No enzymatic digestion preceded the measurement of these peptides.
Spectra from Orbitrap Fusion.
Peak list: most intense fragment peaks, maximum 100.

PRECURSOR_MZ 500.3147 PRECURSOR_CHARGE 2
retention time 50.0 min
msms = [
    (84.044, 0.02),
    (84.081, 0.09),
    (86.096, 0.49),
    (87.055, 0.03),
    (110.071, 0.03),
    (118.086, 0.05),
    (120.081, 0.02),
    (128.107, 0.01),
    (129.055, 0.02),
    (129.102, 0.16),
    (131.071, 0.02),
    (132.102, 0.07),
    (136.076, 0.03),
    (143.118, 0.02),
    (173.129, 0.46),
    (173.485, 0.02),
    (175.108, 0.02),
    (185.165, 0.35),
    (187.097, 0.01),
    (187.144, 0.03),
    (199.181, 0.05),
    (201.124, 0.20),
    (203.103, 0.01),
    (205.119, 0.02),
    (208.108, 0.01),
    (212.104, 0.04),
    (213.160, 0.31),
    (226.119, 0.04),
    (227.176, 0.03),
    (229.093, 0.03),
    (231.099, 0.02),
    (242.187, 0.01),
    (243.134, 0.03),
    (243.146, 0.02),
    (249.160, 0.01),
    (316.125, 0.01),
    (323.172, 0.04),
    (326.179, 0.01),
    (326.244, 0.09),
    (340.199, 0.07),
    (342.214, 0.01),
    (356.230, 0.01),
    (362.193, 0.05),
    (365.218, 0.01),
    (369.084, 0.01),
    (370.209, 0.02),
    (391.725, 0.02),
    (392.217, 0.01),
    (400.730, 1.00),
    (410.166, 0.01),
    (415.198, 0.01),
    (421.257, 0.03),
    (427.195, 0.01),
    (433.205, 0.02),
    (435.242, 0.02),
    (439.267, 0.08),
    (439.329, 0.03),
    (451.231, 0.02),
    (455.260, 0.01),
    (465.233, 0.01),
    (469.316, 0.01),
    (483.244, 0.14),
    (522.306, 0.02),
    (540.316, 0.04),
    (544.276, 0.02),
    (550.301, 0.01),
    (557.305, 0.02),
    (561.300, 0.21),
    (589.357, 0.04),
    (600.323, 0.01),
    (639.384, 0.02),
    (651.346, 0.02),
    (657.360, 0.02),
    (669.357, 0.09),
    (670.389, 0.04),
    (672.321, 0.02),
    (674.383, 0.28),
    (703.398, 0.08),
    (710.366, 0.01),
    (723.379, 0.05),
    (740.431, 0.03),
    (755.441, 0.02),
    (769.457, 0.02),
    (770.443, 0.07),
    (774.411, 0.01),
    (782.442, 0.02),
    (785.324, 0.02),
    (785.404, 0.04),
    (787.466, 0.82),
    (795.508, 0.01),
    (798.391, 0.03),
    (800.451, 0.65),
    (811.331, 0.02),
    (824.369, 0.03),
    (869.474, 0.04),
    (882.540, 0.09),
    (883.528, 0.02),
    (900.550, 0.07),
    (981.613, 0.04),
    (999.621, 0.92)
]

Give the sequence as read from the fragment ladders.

The precursor at m/z 500.3147 with charge 2+ has a neutral mass of 998.615 Da.

Series: y; read from: C-terminus; start: water plus a proton (19.018):
y1 118.086: +99.068 = V
y2 205.119: +87.033 = S
y4 433.205: +228.086 = a mass that would fit M + P, or N + N
y5 561.300: +128.095 = K
y6 674.383: +113.083 = L/I
y7 787.466: +113.083 = L/I
y8 900.550: +113.084 = L/I
From the last y ion to the intact peptide (MH+): 99.07 = V

From a start of one proton (1.007), the b ions read from the N-terminal end:
b2 213.160: +212.153 = a mass that would fit L/I + V
b3 326.244: +113.084 = L/I
b4 439.329: +113.085 = L/I
b(n) 795.508: +356.179 = residues left unassigned
b(n) 882.540: +87.032 = S
The gap from the last b ion to the whole peptide (MH+, less water) is 99.07, which corresponds to V

What the steps support is VLLLK(228.086 Da)SV; they leave the rest open. Each L may be isoleucine.

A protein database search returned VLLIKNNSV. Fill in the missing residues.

The gap of 228.086 is NN, calculated 228.086.
Total: 998.612 Da calculated, 998.615 Da from the precursor.

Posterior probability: 99%
Peak labels: 999.621 -> p, 787.466 -> y7, 86.096 -> imm L/I, 185.165 -> a2, 213.160 -> b2, 674.383 -> y6, 561.300 -> y5, 326.244 -> b3, 84.081 -> imm K-17, 882.540 -> b8, 770.443 -> y7-17, 900.550 -> y8, 118.086 -> y1, 87.055 -> imm N, 439.329 -> b4, 544.276 -> y5-17, 657.360 -> y6-17, 883.528 -> y8-17, 433.205 -> y4, 205.119 -> y2, 769.457 -> y7-18, 415.198 -> y4-18, 469.316 -> int(LIKN), 795.508 -> b7, 356.230 -> int(IKN), 316.125 -> int(NNS)